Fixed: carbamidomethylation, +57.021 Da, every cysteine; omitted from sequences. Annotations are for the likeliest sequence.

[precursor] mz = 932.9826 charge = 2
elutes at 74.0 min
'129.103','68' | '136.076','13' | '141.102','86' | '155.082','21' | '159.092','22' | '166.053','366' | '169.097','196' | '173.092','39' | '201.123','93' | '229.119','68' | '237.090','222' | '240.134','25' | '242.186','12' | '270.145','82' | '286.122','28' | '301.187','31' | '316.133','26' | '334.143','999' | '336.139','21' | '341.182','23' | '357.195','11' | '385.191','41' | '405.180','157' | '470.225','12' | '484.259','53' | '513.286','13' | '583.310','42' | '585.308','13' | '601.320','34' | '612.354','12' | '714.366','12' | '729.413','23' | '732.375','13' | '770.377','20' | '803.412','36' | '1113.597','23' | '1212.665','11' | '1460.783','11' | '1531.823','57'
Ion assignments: y1 = 166.053; y2 = 237.090; y3 = 334.143; y4 = 405.180; b2 = 229.119; b6 = 601.320; b7 = 729.413; b11 = 1113.597; b12 = 1212.665; b14 = 1460.783; b15 = 1531.823; y2-CH4SO = 173.092; y3-CH4SO = 270.145; y3-H2O = 316.133; y4-CH4SO = 341.182; b5-H2O = 470.225; b6-H2O = 583.310; a2 = 201.123; int(AP-CO) = 141.102; int(PG) = 155.082; int(AP) = 169.097; int(APA) = 240.134; int(LK) = 242.186; int(PGM) = 286.122; int(PGMV) = 385.191; int(PGMVV) = 484.259; int(PGMVVT) = 585.308
Proposed peptide: VETGTLKPGMVVTFAPAM[Oxidation] - 98%
Precursor mass error: +1.7 ppm
Cleavages seen: 9 of 17
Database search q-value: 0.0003
Precursor neutral mass: 1863.951 Da
Termini: one end was not made by the enzyme
Order not fixed by the main ion series: V1-E2, T3-L6, P8-V11, T13-F14

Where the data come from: Proteins were subjected to digestion with trypsin. Tandem mass spectra were obtained on Q Exactive.